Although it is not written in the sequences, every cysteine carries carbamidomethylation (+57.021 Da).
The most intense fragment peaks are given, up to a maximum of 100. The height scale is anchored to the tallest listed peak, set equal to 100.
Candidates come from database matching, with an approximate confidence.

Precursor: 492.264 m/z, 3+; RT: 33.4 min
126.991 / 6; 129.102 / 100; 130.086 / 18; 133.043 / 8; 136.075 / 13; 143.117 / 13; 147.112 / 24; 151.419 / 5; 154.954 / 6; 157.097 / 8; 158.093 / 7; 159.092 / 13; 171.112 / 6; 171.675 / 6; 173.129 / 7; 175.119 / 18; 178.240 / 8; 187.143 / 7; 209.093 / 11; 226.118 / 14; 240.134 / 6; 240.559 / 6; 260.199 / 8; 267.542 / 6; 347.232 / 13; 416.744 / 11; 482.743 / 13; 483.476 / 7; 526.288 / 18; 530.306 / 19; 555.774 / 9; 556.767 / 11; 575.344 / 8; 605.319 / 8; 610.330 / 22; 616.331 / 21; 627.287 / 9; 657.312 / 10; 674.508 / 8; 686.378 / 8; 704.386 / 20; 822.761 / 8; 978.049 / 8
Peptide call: DKGDAGVKELDSLK [99%]
Modified residues: none
Chemical formula: C62H107N17O24
Theoretical neutral mass: 1473.7675 Da
Bond coverage: 8 of 13
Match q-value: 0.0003
Protein match: D-beta-hydroxybutyrate dehydrogenase, mitochondrial (Bdh1, Q80XN0)
Protein's organism: Mus musculus
Neutral mass: 1473.770 Da
Stretches of unproven order: D1-K2, G3-D4, A5-V7, L10-D11
Ions assigned:
147.112 → y1
260.199 → y2
347.232 → y3
575.344 → y5
704.386 → y6
416.744 → y7++
530.306 → y10++
616.331 → y12++
129.102 → y1-H2O
130.086 → y1-NH3
686.378 → y6-H2O
226.118 → b2-H2O
555.774 → b11-H2O++

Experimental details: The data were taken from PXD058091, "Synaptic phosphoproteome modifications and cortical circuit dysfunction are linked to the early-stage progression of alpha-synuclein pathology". The origin of the sample is Mus musculus. Conditions of this sample: strain: C57; material: sensorimotor cortex homogenate; treatment: monomeric alpha-synuclein (control); time: 3 months post-injection; extract: phosphopeptide enrichment (PolyMAC). Digestion was done with trypsin. Recorded with HCD fragmentation (instrument: Orbitrap Fusion Lumos).